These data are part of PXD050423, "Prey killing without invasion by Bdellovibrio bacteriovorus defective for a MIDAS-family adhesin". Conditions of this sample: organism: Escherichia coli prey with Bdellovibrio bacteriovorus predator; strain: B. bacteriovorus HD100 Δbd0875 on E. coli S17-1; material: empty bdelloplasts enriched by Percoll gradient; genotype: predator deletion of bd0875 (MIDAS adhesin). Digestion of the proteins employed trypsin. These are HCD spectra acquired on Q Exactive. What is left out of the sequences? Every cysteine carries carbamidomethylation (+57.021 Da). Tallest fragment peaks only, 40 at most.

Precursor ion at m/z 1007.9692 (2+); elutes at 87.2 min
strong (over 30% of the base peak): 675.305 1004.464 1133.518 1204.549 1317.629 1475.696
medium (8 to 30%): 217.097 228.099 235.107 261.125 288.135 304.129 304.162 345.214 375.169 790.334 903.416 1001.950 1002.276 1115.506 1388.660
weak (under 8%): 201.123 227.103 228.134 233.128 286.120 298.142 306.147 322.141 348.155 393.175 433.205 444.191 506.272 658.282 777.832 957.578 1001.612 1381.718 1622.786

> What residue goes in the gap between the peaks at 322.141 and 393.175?
Subtraction gives 71.034, which matches the residue mass of alanine (A) (71.037).

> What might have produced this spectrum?
FSSAFSALAETLDNQEER [near certain]

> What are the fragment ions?
217.097: b2-H2O, 235.107: b2, 288.135: internal SAF-H2O, 304.129: b3-H2O, 304.162: y2, 306.147: internal SAF, 322.141: b3, 375.169: b4-H2O, 393.175: b4, 433.205: y3, 658.282: y5-NH3, 675.305: y5, 790.334: y6, 903.416: y7, 1004.464: y8, 1115.506: y9-H2O, 1133.518: y9, 1204.549: y10, 1317.629: y11, 1388.660: y12, 1475.696: y13, 1622.786: y14

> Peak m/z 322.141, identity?
It is b3 at m/z 322.141: the first 3 residues (FSS), charge 1+.

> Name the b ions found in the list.
b2, b3 and b4.

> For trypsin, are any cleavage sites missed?
No missed cleavages.